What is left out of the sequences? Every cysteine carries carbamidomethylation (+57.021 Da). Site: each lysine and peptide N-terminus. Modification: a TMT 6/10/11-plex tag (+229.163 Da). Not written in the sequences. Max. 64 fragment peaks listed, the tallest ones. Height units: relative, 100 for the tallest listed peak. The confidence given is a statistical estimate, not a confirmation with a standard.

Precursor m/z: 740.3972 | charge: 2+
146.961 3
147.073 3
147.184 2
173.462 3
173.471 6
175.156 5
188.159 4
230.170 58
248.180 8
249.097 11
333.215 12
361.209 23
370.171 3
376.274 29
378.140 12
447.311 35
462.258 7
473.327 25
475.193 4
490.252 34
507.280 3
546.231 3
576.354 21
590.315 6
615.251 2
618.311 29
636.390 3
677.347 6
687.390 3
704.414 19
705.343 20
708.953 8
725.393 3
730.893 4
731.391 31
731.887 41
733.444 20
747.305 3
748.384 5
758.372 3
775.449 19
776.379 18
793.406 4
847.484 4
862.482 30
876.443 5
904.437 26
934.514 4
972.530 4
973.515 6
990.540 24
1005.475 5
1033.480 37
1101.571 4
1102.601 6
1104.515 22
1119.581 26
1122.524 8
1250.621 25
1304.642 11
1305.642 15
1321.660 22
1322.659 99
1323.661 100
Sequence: MEQSAQEAK (prob. 99%)
Formula: C56[13C]8H108N14[15N]2O21S
Calculated monoisotopic mass: 1478.7805 Da
Precursor mass error: -0.4 ppm
Matched intensity: 58%
Bonds covered: 8 of 8
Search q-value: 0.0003
From protein: Hsp90 chaperone protein kinase-targeting subunit (CTHT_0026190, G0S6B8)
Precursor neutral mass: 1478.780 Da
Peaks accounted for: 376.274 -> y1, 447.311 -> y2, 576.354 -> y3, 704.414 -> y4, 775.449 -> y5, 862.482 -> y6, 990.540 -> y7, 1119.581 -> y8, 361.209 -> b1, 490.252 -> b2, 618.311 -> b3, 705.343 -> b4, 776.379 -> b5, 904.437 -> b6, 1033.480 -> b7, 1104.515 -> b8, 687.390 -> y4-NH3, 972.530 -> y7-H2O, 973.515 -> y7-NH3, 1101.571 -> y8-H2O, 758.372 -> b5-H2O, 333.215 -> a1, 462.258 -> a2, 590.315 -> a3, 677.347 -> a4, 748.384 -> a5, 876.443 -> a6, 731.391 -> precursor-H2O^2, 731.887 -> precursor-NH3^2, 230.170 -> whole tag

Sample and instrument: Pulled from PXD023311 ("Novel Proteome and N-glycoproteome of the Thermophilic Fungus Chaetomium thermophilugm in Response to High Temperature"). Material from Thermochaetoides thermophila was analysed. The sample: strain: CGMCC 3.17990; material: mycelium; medium: CCM medium; time: 3 days growth; temperature: 30, 50 and 55 °C mixed in one TMT set; fraction: 6. Protease used: trypsin. Instrument = Q Exactive Plus; fragmentation = HCD.